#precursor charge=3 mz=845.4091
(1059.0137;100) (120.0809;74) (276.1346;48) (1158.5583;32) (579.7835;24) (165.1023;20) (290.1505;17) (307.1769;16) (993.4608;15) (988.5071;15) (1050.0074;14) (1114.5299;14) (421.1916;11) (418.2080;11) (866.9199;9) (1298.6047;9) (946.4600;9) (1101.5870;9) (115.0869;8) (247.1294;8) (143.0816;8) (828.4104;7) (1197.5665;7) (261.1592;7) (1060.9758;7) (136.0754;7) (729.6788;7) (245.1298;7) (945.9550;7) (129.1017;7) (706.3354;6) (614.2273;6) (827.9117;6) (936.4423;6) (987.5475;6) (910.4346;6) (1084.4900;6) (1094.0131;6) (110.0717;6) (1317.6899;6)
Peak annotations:
  247.1294 y2 +DL
  614.2273 y5 +ESE(na)
  1084.4900 y10
  1197.5665 y11 +L
  1298.6047 y12 +T
  866.9199 y16++
  910.4346 y17++ +S
  945.9550 y18++ +A
  1059.0137 y20++ +PE
  143.0816 b2 +AA
  290.1505 b3 +F
  418.2080 b4 +Q
  1050.0074 y20-H2O++
  1114.5299 y21-NH3++
  115.0869 a2
  276.1346 int(FQ)
  110.0717 imm. H
  120.0809 imm. F
  946.4600 y18++ iso1
Peptide candidates:
1. AAFQPEASPSHLTLNSGLVESEDL + a sodium ion in place of a proton (+21.982 Da) (site open) 40%
Precursor neutral mass: 2533.205 Da

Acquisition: This one is from Mus musculus. Sample conditions: material: primary myoblasts; genotype: floxed control (Tnf flox); time: 2 days differentiation; extract: nuclear protein fraction. Peptides were generated by digestion with trypsin. Tandem mass spectra were obtained on Orbitrap Exploris 480 by means of HCD fragmentation.